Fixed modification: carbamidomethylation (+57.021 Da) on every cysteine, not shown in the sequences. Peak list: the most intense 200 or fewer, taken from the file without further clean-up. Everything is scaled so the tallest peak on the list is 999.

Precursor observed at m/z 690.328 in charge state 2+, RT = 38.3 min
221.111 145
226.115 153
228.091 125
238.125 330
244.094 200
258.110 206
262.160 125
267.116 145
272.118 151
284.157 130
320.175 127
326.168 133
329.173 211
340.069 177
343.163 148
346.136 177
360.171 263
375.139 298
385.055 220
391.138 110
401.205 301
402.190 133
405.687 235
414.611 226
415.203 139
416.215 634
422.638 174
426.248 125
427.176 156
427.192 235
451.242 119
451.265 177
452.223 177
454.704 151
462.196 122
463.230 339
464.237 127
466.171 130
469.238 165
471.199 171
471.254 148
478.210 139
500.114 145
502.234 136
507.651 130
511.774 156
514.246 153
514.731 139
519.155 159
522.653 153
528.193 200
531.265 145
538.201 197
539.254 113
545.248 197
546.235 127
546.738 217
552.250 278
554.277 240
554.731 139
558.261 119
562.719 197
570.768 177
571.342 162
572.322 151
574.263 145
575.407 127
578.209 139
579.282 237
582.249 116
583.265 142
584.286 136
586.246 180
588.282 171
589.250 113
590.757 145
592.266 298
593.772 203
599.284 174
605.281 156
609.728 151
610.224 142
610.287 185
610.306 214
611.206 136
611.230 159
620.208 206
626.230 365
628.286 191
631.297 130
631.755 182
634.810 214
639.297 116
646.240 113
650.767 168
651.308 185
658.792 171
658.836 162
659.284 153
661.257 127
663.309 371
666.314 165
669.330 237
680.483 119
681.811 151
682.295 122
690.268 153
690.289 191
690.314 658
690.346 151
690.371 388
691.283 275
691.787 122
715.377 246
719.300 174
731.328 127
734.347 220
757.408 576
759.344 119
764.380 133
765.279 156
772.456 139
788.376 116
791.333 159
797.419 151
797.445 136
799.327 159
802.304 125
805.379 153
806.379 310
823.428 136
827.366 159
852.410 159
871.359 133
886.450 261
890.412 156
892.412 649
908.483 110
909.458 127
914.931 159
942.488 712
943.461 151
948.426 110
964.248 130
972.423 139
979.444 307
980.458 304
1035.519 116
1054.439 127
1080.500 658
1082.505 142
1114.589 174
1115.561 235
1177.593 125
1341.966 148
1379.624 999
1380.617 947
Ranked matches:
* DAITSSAAAEAMNK (99%)
Intensity explained: 13%
Precursor neutral mass: 1378.641 Da
Order taken from the database: D1-I3, A11-K14
Peak assignments:
401.205	b4
463.230	y4
464.237	y4 M+1
574.263	y5-18
588.282	y12-18(2+)
592.266	y5
628.286	b7-18
663.309	y6
681.811	precursor-17(2+)
734.347	y7
788.376	b9
805.379	y8
892.412	y9
979.444	y10
1080.500	y11

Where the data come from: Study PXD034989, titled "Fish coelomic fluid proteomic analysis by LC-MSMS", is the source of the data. The peptides come from proteins digested with trypsin. Measured on timsTOF Pro.